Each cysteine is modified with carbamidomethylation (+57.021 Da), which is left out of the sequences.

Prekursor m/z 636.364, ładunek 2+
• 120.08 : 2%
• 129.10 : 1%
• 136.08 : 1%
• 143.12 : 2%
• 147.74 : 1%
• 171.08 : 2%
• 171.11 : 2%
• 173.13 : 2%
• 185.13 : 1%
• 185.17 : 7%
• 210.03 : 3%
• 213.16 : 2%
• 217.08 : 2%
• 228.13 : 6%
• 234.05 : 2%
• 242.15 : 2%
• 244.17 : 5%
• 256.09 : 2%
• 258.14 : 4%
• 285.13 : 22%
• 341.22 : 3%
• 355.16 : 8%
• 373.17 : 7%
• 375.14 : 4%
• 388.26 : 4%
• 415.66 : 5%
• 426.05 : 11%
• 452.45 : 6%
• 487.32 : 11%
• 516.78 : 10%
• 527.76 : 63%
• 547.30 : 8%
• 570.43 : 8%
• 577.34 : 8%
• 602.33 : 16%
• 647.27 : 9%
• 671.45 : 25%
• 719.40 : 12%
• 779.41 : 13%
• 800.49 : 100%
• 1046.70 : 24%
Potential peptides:
  VGDTVEALVLQK (probable)
PTMs: none | Elemental formula: C56H98N14O19 | Calculated monoisotopic mass: 1270.7133 Da | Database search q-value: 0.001 | Order not fixed by the main ion series: V1-T4, A7-L8, L10-K12
Peak labels: 129.10: a(2), 258.14: y(2)-NH3, 341.22: int. VLQ, 355.16: b(4)-H2O, 373.17: b(4), 388.26: y(3), 487.32: y(4), 671.45: y(6), 800.49: y(7)

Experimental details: Biological source: Clavibacter nebraskensis NCPPB 2581. Sample details: material: bacterial secretome; strain: DOAB232 (weakly aggressive); medium: tomato xylem sap (non-host). Digested with trypsin. Source instrument: Q Exactive.